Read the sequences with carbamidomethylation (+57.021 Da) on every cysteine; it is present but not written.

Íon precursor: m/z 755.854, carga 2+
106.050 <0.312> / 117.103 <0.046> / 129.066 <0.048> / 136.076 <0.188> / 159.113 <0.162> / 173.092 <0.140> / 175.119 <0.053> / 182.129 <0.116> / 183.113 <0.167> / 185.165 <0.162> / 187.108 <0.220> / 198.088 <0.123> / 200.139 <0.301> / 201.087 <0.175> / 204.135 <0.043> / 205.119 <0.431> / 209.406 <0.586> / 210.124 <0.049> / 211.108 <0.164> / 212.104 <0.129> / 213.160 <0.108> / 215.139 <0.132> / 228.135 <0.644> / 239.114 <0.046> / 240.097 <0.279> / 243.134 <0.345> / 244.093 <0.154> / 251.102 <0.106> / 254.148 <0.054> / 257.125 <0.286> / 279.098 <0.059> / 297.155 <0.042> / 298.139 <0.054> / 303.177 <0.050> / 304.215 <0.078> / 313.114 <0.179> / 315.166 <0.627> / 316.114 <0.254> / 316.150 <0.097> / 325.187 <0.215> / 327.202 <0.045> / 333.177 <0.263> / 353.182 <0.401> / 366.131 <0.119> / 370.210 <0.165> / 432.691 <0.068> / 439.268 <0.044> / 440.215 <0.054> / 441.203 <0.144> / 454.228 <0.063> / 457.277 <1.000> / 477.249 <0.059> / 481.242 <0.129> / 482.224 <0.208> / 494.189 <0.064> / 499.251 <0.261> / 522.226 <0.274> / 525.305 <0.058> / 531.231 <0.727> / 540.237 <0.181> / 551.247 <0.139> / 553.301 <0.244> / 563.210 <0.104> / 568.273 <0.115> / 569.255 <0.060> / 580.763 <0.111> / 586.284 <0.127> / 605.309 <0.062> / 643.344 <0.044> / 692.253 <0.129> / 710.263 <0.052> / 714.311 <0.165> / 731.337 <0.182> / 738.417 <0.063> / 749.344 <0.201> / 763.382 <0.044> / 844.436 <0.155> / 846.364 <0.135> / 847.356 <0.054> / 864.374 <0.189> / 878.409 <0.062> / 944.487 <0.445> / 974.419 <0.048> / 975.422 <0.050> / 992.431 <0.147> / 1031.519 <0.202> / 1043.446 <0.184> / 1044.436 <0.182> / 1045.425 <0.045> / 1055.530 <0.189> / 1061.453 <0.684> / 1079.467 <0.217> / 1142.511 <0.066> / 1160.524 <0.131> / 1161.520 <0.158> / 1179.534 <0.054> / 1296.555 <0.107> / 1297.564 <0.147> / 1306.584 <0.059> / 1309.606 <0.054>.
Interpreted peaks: 106.050 -> y1, 205.119 -> y2, 333.177 -> y3, 257.125 -> b2, 370.210 -> b3, 499.251 -> b4, 586.284 -> b5, 749.344 -> b6, 864.374 -> b7, 992.431 -> b8, 1079.467 -> b9, 1306.584 -> b11, 187.108 -> y2-H2O, 315.166 -> y3-H2O, 316.150 -> y3-NH3, 239.114 -> b2-H2O, 240.097 -> b2-NH3, 353.182 -> b3-NH3, 481.242 -> b4-H2O, 482.224 -> b4-NH3, 568.273 -> b5-H2O, 569.255 -> b5-NH3, 731.337 -> b6-H2O, 846.364 -> b7-H2O, 847.356 -> b7-NH3, 974.419 -> b8-H2O, 1061.453 -> b9-H2O, 1160.524 -> b10-H2O, 327.202 -> int VQV, 366.131 -> int SYD, 494.189 -> int SYDQ, 136.076 -> immonium Y, 975.422 -> b8-H2O 13C, 1161.520 -> b10-H2O 13C
Rank 1: QQIESYDQSVQVS
Chance of being right: 0.99
Mods: none; Cleavages seen: 11 of 12; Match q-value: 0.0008; From protein: ATP synthase subunit alpha (atpA, P27179); Organism: Synechocystis sp.; Cleavage: one end was not made by the enzyme; Order not fixed by the main ion series: none

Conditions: Sample source (organism): Synechocystis sp. PCC 6803 substr. GT-I. Sample details: strain: PCC 6803 substrain GT-I; material: cells; medium: BG-11; setting: turbidostat photobioreactor, artificial day-night light regime, 7% CO2. The digestion used trypsin. Fragment spectra were generated by HCD and measured on Q Exactive HF.